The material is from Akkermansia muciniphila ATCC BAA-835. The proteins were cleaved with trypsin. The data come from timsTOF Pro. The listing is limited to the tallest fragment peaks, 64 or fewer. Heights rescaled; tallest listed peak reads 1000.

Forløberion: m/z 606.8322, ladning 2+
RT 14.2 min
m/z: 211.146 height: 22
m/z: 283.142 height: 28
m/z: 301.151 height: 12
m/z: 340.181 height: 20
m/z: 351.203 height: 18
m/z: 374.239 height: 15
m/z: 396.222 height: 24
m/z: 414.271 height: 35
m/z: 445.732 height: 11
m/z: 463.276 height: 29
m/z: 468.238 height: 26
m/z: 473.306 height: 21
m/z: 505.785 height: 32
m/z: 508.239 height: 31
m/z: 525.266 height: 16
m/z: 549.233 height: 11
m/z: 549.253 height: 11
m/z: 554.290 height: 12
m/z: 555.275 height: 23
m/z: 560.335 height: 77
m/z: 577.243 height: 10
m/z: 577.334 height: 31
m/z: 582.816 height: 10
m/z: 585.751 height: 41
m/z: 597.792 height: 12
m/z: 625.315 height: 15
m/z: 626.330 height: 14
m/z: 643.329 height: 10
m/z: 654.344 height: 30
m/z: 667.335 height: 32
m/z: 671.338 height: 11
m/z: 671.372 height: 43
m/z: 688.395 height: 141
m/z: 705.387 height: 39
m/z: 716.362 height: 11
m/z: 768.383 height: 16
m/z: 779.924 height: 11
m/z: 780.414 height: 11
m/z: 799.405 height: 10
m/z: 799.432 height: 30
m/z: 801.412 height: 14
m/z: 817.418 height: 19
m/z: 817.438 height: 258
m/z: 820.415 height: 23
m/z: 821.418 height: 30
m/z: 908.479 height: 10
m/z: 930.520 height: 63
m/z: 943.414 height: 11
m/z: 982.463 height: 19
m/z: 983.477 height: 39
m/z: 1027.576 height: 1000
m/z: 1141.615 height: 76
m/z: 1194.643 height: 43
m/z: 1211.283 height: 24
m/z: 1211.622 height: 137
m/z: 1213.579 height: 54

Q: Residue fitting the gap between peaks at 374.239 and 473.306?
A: It works out to 99.067, which fits valine (V) (residue mass 99.068).

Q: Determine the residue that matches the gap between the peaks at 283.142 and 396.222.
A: The step is 113.080; leucine or isoleucine (L/I) has residue mass 113.084 and matches it.

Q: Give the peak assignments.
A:
m/z 374.239: y_3 +NLK
m/z 473.306: y_4 +V
m/z 560.335: y_5 +S
m/z 688.395: y_6 +Q
m/z 817.438: y_7 +E
m/z 930.520: y_8 +I
m/z 1027.576: y_9 +P
m/z 1141.615: y_10 +N
m/z 283.142: b_3 +ANP
m/z 396.222: b_4 +I
m/z 525.266: b_5 +E
m/z 671.372: y_6-NH3
m/z 799.432: y_7-H2O
m/z 508.239: b_5-NH3
m/z 821.418: b_8-H2O
m/z 301.151: SVN internal
m/z 555.275: PIEQS internal
m/z 654.344: PIEQSV internal

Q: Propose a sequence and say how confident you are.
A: ANPIEQSVNLK
Conf.: 99%
Looks chimeric with: DLYDQYPVAK [z=2] - y_4 414.271, y_5 577.334, y_6 705.387, y_7 820.415, y_8 983.477